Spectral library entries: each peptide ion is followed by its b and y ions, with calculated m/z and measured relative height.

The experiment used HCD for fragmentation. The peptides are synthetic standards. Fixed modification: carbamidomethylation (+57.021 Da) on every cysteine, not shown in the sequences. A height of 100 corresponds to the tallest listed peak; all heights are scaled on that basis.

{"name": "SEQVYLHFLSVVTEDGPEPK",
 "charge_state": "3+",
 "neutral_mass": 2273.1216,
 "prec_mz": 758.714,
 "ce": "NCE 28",
 "peaks": [[147.113, 6, "y1"], [187.108, 6, "y3²⁺"], [217.082, 30, "b2"], [244.166, 39, "y2"], [345.140, 25, "b3"], [429.211, 1, "b7²⁺"], [436.703, 6, "y8²⁺"], [444.209, 11, "b4"], [470.261, 6, "y4"], [486.238, 7, "y9²⁺"], [502.745, 2, "b8²⁺"], [527.282, 49, "y5"], [559.287, 4, "b9²⁺"], [579.288, 1, "y11²⁺"], [602.803, 8, "b10²⁺"], [607.272, 2, "b5"], [642.309, 31, "y6"], [652.338, 2, "b11²⁺"], [701.872, 2, "b12²⁺"], [720.356, 5, "b6"], [752.396, 5, "b13²⁺"], [771.352, 37, "y7"], [777.894, 12, "y14²⁺"], [834.436, 4, "y15²⁺"], [857.415, 8, "b7"], [872.400, 100, "y8"], [915.967, 17, "y16²⁺"], [965.501, 11, "y17²⁺"], [971.468, 56, "y9"], [1004.484, 15, "b8"], [1029.531, 16, "y18²⁺"], [1070.536, 13, "y10"], [1117.568, 13, "b9"], [1157.568, 25, "y11"], [1204.600, 15, "b10"], [1270.652, 7, "y12"], [1303.668, 8, "b11"], [1402.737, 4, "b12"], [1417.721, 4, "y13"]]}

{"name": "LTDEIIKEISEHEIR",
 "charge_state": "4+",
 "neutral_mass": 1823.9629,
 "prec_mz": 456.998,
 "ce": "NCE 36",
 "peaks": [[175.119, 30, "y1"], [215.139, 47, "b2"], [277.656, 38, "y4²⁺"], [288.203, 62, "y2"], [330.166, 9, "b3"], [342.177, 2, "y5²⁺"], [385.693, 17, "y6²⁺"], [417.246, 41, "y3"], [418.566, 5, "y10³⁺"], [442.235, 15, "y7²⁺"], [459.209, 18, "b4"], [506.757, 13, "y8²⁺"], [537.618, 8, "y13³⁺"], [554.305, 60, "y4"], [570.804, 80, "y9²⁺"], [571.300, 42, "y14³⁺"], [572.293, 3, "b5"], [627.346, 30, "y10²⁺"], [683.347, 30, "y5"], [683.888, 6, "y11²⁺"], [748.409, 8, "y12²⁺"], [770.379, 100, "y6"], [805.923, 3, "y13²⁺"], [883.463, 73, "y7"], [1012.506, 96, "y8"], [1140.601, 30, "y9"], [1253.685, 7, "y10"]]}

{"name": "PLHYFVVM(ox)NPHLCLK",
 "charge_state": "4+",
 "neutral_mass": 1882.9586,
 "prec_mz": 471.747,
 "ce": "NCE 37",
 "peaks": [[147.113, 27, "y1"], [211.144, 5, "b2"], [256.137, 5, "b4²⁺"], [260.197, 22, "y2"], [329.671, 10, "b5²⁺"], [335.689, 12, "y5²⁺"], [348.203, 100, "b3"], [379.205, 5, "b6²⁺"], [384.215, 30, "y6²⁺"], [420.228, 33, "y3"], [511.266, 43, "b4"], [514.754, 14, "y8²⁺"], [533.312, 33, "y4"], [564.289, 11, "y9²⁺"], [658.335, 36, "b5"], [670.370, 23, "y5"], [757.403, 21, "b6"], [767.423, 67, "y6"], [856.472, 5, "b7"], [881.466, 16, "y7"], [1028.502, 8, "y8"]]}